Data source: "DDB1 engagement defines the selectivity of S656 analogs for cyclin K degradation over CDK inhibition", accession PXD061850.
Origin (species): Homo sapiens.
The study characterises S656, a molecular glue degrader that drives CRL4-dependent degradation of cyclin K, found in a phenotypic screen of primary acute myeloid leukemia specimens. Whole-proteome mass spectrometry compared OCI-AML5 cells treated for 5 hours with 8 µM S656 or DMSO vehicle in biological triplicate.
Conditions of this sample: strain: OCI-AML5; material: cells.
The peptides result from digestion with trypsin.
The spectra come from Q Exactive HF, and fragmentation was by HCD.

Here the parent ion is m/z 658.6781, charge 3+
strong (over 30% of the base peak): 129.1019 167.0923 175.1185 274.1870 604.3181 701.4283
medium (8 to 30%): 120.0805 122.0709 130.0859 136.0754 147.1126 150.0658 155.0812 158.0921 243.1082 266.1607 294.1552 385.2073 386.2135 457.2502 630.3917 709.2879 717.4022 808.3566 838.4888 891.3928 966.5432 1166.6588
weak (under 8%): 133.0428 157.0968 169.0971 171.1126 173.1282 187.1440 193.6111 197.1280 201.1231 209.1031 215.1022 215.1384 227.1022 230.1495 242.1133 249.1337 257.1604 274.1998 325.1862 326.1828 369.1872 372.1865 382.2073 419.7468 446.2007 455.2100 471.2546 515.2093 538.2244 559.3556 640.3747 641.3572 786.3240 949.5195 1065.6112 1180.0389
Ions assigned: 175.1185 = y1 +R, 559.3556 = y5, 630.3917 = y6 +A, 701.4283 = y7 +A, 838.4888 = y8 +H, 419.7468 = y8(2+), 966.5432 = y9 +Q, 1065.6112 = y10 +V, 1166.6588 = y11 +T, 294.1552 = b2 +[Carbamidomethyl]-HV, 538.2244 = b4 +ED, 709.2879 = b6 +GN, 808.3566 = b7 +V, 455.2100 = b8(2+) +T, 158.0921 = y1-17, 949.5195 = y9-17, 891.3928 = b8-18, 446.2007 = b8-18(2+), 167.0923 = a1, 266.1607 = a2, 173.1282 = internal VT-28, 201.1231 = internal VT, 209.1031 = internal HA, 372.1865 = internal GNVT
Ranking:
* [Carbamidomethyl]-HVEDGNVTVQHAALSALR, probability 0.35
* H[Carbamidomethyl]VEDGNVTVQHAALSALR, probability 0.35
Positional isomers that this scan does not fully resolve.
Precursor neutral mass: 1973.012 Da